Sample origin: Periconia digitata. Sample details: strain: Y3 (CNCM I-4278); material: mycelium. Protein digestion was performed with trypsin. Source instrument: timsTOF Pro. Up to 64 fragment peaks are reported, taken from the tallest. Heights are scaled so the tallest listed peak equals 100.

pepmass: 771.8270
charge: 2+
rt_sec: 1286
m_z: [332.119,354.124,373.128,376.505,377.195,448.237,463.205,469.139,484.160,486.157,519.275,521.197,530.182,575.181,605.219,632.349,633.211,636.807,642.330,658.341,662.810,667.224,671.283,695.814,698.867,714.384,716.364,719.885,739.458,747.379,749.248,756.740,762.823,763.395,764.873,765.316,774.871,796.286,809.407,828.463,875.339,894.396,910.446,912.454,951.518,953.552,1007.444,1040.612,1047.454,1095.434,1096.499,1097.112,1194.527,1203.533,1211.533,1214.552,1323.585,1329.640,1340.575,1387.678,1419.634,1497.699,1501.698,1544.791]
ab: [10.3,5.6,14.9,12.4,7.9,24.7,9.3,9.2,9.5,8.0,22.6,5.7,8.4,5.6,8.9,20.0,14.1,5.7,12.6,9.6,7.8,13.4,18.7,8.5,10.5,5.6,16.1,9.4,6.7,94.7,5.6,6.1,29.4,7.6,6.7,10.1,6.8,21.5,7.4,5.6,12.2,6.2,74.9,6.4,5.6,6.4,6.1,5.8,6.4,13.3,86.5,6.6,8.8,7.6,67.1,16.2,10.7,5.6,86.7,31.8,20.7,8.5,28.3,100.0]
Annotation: 377.20 y3 +TEK, 448.24 y4 +A, 519.28 y5 +A, 632.35 y6 +L, 747.38 y7 +D, 910.45 y8 +Y, 1096.50 y10 +GE, 1211.53 y11 +D, 1340.58 y12 +E, 332.12 b3 +AME, 633.21 b6 +DGE, 796.29 b7 +Y, 1095.43 b10 +DLA, 1194.53 y11-NH3, 486.16 b5-H2O, 605.22 a6, 762.82 precursor-H2O++
Likeliest peptide: AMEDGEYDLAATEK
Match confidence: 0.99
Formula: C64H99N15O27S
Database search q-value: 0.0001
Observed mass: 1541.639 Da
Order not fixed by the main ion series: A1-M2, G5-E6, T12-K14